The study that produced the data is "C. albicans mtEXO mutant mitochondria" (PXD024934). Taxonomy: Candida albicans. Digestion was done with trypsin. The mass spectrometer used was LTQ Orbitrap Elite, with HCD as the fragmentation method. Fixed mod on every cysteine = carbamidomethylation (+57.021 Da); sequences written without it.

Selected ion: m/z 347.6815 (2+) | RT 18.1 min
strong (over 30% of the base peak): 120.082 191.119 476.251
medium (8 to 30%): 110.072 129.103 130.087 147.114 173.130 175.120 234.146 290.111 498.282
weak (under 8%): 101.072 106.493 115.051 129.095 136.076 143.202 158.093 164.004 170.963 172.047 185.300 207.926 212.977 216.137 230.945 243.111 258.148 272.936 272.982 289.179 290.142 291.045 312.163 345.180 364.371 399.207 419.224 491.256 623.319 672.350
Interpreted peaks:
| m/z | ion |
|---|---|
| 147.114 | y(1) |
| 234.146 | y(2) |
| 419.224 | y(4) |
| 476.251 | y(5) |
| 623.319 | y(6) |
| 312.163 | y(6)++ |
| 129.103 | y(1)-H2O |
| 130.087 | y(1)-NH3 |
| 216.137 | y(2)-H2O |
| 345.180 | y(3)-NH3 |
| 191.119 | a(2) |
| 115.051 | internal GG |
| 243.111 | internal GGQ |
| 101.072 | imm. Q |
| 120.082 | imm. F |
Putative IDs: {"AFGGQSK": "good, 95%"}
Molecular formula: C30H47N9O10
Explained intensity: 64%
Protein match: Succinate dehydrogenase [ubiquinone] flavoprotein subunit, mitochondrial (SDH12, Q5A1E8)
Protein positions: 165-171
Precursor neutral mass: 693.348 Da
Order not shown by the fragments: G4-Q5